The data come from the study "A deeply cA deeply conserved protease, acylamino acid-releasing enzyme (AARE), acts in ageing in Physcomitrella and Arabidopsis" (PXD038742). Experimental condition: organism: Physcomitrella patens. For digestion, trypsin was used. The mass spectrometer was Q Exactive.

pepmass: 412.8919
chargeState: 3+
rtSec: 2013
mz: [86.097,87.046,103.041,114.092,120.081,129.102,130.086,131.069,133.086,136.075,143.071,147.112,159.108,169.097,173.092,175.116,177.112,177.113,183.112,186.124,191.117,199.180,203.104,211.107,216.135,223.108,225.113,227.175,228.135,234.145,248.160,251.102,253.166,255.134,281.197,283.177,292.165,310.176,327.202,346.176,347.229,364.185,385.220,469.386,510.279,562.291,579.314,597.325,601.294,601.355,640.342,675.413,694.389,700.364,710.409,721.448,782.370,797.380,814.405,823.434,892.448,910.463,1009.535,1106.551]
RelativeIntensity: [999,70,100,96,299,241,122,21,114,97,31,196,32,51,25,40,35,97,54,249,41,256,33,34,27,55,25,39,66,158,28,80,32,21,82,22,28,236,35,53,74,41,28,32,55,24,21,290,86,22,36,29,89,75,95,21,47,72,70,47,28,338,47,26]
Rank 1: INVSELRDYK - confident
Modifications: none
Formula: C54H89N15O18
Mass error: +2.3 ppm
Intensity explained: 45%
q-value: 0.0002
Fragment annotation: imm. L/I 86.097, y7 910.463, y1-H2O 129.102, y2 310.176, y1 147.112, y1-NH3 130.086, imm. Y 136.075, y5 694.389, b2 228.135, y8 1009.535, y6 823.434, b3 327.202, b2-NH3 211.107, internal-LRD 385.220, y7-H2O 892.448, y2-H2O 292.165, y9-NH3 1106.551, y9++ 562.291